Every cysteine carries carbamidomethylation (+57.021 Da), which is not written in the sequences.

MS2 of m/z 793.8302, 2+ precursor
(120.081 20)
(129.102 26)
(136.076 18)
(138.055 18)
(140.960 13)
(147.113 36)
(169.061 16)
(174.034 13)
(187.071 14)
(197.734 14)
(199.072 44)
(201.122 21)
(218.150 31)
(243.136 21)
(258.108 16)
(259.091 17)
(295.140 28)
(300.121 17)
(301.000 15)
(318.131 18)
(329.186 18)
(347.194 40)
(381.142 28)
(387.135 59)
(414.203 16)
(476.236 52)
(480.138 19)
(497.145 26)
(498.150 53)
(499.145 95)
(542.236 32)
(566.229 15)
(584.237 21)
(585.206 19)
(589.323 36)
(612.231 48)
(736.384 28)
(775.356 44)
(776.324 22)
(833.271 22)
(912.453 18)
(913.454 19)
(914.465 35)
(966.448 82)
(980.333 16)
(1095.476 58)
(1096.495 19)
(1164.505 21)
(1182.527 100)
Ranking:
* EGSMSEDDFIEEAK (confidence 50%)
* EGAM[Oxidation]SEDDFIEEAK (confidence 40%)
Ions assigned (best match):
y10 1182.527
y8 966.448
b4-H2O 387.135
y9 1095.476
y4 476.236
y3 347.194
y1 147.113
y5 589.323
y2 218.150
y6 736.384
y1-H2O 129.102
b8-H2O 833.271
internal IE 243.136
y10-H2O 1164.505
y2-NH3 201.122
imm. F 120.081
y3-H2O 329.186
internal EE 259.091
b2-H2O 169.061
b9-H2O 980.333
b2 187.071

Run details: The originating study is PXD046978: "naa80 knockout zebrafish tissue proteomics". The sample material stems from Danio rerio. Sample details: material: gut; genotype: wild type. The proteins had been digested by trypsin. The mass spectrometer used was Orbitrap Exploris 480, with HCD as the fragmentation method.